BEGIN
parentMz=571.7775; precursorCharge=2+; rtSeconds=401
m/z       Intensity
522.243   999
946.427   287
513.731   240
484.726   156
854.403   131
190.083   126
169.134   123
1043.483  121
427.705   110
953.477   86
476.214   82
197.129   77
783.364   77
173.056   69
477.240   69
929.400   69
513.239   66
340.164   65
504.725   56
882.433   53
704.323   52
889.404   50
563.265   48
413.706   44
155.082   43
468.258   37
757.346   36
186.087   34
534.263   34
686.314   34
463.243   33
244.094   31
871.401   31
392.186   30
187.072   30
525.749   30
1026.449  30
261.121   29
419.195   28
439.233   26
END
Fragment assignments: y2 (190.083) | y3 (261.121) | y7 (704.323) | y9 (889.404) | y10 (946.427) | y11 (1043.483) | y11++ (522.243) | b2 (197.129) | b5 (439.233) | b9 (882.433) | b10 (953.477) | b10++ (477.240) | b11++ (534.263) | y2-NH3 (173.056) | y3-NH3 (244.094) | y7-H2O (686.314) | y9-H2O (871.401) | y10-NH3 (929.400) | y11-NH3 (1026.449) | y11-H2O++ (513.239) | y11-NH3++ (513.731) | b11-NH3++ (525.749) | a2 (169.134) | parent-NH3++ (563.265) | internal PG (155.082) | internal GQ (186.087) | internal EG (187.072) | internal PGGQ (340.164) | internal PGGQK (468.258)
Top hit: VPGGQKEGEANG
Confidence in the match: 0.99
Elemental formula: C46H75N15O19
Theoretical neutral mass: 1141.5364 Da
Matched intensity: 79%
Cleavages seen: 7 of 11
Observed mass: 1141.540 Da
Residues the ladder does not order: G4-Q5, K6-E9

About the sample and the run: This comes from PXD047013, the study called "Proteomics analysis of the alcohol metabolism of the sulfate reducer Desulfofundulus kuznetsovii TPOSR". Sample from Desulfofundulus sp. TPOSR. Sample details: strain: TPOSR (DSM 110707); genome: GCF_011393055.1; material: cells; treatment: lactate (20 mM) as electron donor; time: mid-exponential phase. The protease here was trypsin. Precursors were fragmented using HCD; instrument: Orbitrap Exploris 480.